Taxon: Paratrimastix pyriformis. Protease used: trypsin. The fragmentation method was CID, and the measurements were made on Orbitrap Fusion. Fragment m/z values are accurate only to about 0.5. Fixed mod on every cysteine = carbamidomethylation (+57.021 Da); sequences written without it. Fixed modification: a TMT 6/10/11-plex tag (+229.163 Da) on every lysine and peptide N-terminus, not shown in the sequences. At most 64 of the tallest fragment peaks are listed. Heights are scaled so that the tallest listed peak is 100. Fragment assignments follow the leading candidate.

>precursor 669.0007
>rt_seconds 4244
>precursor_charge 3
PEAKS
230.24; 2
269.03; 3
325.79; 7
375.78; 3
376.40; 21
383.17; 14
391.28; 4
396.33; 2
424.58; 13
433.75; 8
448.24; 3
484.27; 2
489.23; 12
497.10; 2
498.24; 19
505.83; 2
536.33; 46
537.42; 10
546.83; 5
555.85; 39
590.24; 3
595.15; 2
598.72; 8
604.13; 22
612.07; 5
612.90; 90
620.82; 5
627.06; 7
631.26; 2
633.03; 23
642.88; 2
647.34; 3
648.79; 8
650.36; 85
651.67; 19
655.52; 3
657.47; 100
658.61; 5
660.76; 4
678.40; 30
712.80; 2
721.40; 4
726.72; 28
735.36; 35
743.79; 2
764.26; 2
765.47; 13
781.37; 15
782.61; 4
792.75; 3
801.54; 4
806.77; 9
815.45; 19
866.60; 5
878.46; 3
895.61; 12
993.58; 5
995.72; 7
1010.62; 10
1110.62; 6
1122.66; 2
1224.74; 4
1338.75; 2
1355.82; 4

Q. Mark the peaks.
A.
y1	376.40
y2	536.33
y3	650.36
y4	781.37
y4^2+	391.28
y5	895.61
y5^2+	448.24
y6	1010.62
y6^2+	505.83
y8^2+	620.82
b5	765.47
b5^2+	383.17
b6	866.60
b6^2+	433.75
b7	995.72
b7^2+	498.24
b8	1110.62
b8^2+	555.85
b9	1224.74
b9^2+	612.90
b12^2+	815.45
y5-NH3	878.46
b7-H2O^2+	489.23
b8-H2O^2+	546.83
b9-H2O^2+	604.13
a2	396.33
b2 or b6-H2O^2+	424.58
y9^2+ or b10^2+	678.40
b12-H2O^2+ or b12-NH3^2+	806.77

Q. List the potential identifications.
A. {"GHLLDTEDNMNCK": "99%"}

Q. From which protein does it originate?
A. Small nuclear ribonucleoprotein Sm D3 (PAPYR_3121, A0ABQ8UPX6), residues 30 to 42.

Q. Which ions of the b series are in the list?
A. b5, b6, b7, b8, b9 and b12.